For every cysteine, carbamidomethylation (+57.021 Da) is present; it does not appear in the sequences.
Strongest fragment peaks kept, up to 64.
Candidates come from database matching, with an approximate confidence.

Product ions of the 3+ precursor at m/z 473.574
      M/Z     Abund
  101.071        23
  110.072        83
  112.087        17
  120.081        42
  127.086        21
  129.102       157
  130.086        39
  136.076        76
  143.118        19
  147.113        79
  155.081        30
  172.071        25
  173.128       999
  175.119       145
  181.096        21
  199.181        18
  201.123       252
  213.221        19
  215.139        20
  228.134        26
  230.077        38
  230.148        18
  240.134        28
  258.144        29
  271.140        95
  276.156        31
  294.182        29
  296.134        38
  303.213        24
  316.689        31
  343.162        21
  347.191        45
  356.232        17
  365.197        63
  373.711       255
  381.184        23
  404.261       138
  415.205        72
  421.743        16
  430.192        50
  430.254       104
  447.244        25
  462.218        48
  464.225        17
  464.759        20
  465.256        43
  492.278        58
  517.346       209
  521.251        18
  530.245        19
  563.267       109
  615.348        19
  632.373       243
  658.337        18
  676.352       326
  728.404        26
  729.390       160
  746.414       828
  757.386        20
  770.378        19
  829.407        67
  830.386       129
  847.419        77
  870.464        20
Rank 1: HGTPQKYDPTFK, 90%
Mods: none | Calculated mass: 1417.6990 Da | Share of listed intensity explained: 14%
Peak assignments: 101.071 (Q immonium); 110.072 (H immonium); 120.081 (F immonium); 129.102 (y1-H2O); 130.086 (y1-NH3); 136.076 (Y immonium); 147.113 (y1); 294.182 (y2); 296.134 (b3); 464.225 (b8++); 492.278 (y4); 521.251 (b5); 563.267 (b10++); 770.378 (y6)
Likely also present: SLNDITKR, 2+, precursor 473.77. Ions: 175.119 (y1); 201.123 (b2); 303.213 (y2); 404.261 (y3); 430.192 (b4); 517.346 (y4); 632.373 (y5); 746.414 (y6)

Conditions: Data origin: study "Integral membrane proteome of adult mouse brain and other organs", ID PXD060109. The biological source of the sample is Mus musculus. Recorded for this sample: genotype: wild type; material: lung; extract: integral membrane fraction (carbonate-extracted); time: adult. The digest was prepared with trypsin.